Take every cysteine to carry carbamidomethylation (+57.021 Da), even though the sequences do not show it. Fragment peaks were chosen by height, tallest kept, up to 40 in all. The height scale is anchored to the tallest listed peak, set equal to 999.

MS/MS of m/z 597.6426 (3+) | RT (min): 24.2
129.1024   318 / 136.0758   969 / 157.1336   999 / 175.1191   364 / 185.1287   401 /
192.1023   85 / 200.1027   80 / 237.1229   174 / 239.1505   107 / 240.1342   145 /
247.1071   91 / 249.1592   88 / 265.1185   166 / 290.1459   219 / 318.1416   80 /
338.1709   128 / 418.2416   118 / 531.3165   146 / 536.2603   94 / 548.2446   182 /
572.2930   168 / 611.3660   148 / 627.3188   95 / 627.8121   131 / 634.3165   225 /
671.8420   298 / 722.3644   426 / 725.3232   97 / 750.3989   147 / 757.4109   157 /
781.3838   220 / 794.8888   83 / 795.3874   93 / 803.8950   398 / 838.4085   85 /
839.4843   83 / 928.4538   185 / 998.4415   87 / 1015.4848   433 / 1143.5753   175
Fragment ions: 136.0758 is imm(Y); 157.1336 is a2; 175.1191 is y1; 185.1287 is b2; 200.1027 is AQ internal; 237.1229 is YT-28 internal; 247.1071 is YT-18 internal; 265.1185 is YT internal; 290.1459 is y2; 418.2416 is y3; 572.2930 is y9^2+; 627.3188 is y10-18^2+; 627.8121 is y10-17^2+; 634.3165 is y5; 671.8420 is y11^2+; 722.3644 is y12^2+; 781.3838 is y6; 794.8888 is y13-18^2+; 795.3874 is y13-17^2+; 803.8950 is y13^2+; 928.4538 is y7; 1015.4848 is y8; 1143.5753 is y9
First choice: ALYTAQKSFFSEKDR
Probability correct: 99%
Alternatives: none close
Calculated mass: 1789.8999 Da
Precursor mass error: +3.4 ppm
Explained intensity: 75%
Cleavages seen: 11 of 14
Protein match: Type IV major pilin protein PilA (pilA, Q59589)
Residues: 54-68
Taxon: Myxococcus xanthus

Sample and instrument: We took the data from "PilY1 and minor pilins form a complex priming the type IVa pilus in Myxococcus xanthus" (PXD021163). Organism: Myxococcus xanthus DK 1622. Sample details: strain: DK1622 derivative. Protease: trypsin. Acquisition instrument: Q Exactive.